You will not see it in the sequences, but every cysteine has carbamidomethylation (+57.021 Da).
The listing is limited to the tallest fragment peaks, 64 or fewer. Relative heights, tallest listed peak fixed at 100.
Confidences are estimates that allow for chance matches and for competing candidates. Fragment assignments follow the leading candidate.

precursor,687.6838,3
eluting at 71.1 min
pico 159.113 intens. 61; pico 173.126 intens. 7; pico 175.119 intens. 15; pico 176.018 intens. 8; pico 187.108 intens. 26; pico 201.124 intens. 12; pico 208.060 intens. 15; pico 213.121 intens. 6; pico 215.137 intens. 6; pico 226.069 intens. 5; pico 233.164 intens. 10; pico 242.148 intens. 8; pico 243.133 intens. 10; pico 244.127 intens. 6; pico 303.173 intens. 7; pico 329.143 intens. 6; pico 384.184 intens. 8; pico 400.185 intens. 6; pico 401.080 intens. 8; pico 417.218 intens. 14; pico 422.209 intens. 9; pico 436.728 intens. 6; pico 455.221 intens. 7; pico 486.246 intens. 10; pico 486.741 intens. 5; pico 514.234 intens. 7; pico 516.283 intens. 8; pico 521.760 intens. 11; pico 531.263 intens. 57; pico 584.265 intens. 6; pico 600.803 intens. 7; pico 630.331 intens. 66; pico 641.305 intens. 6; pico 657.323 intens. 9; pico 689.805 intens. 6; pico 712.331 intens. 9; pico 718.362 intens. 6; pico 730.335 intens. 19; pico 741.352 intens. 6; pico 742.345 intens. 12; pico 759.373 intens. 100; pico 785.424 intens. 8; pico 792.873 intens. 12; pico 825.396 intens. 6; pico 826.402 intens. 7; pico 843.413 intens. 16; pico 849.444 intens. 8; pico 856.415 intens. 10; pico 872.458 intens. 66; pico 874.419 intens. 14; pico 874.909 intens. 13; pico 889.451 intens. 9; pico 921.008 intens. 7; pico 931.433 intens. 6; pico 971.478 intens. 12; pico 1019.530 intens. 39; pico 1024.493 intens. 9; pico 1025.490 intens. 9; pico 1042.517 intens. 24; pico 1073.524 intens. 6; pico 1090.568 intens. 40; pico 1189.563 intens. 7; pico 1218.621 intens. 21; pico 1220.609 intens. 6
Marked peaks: 175.12 [y1 +R], 303.17 [y2 +Q], 417.22 [y3 +N], 531.26 [y4 +N], 630.33 [y5 +V], 759.37 [y6 +E], 872.46 [y7 +L], 436.73 [y7++], 1019.53 [y8 +F], 1090.57 [y9 +A], 1218.62 [y10 +Q], 187.11 [b2 +SV], 244.13 [b3 +G], 730.34 [b8], 843.41 [b9 +I], 971.48 [b10 +Q], 1042.52 [b11 +A], 514.23 [y4-NH3], 741.35 [y6-H2O], 742.35 [y6-NH3], 1073.52 [y9-NH3], 600.80 [y10-H2O++], 384.18 [b5-H2O], 455.22 [b6-H2O], 584.27 [b7-H2O], 712.33 [b8-H2O], 825.40 [b9-H2O], 826.40 [b9-NH3], 1024.49 [b11-H2O], 1025.49 [b11-NH3], 159.11 [a2], 215.14 [int LE-CO], 242.15 [int QI], 243.13 [int LE], 329.14 [int AEQ], 400.19 [int AAEQ]
Ranking:
1. SVGSAAEQIQAFLEVNNQR	very high, 99%
Modifications: none
Chemical formula: C87H141N27O31
Mass error: +0.4 ppm
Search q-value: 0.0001
Organism: Synechocystis sp.
Measured neutral mass: 2060.030 Da
Residues whose order the peaks leave open: S1-V2, S4-Q8

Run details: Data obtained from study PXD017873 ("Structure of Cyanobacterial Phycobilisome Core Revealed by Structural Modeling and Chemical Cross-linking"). organism=Synechocystis sp. PCC 6803 substr. GT-S. Experimental condition: treatment: BS3 chemical cross-linking. The protease used was trypsin. Acquired on Q Exactive HF.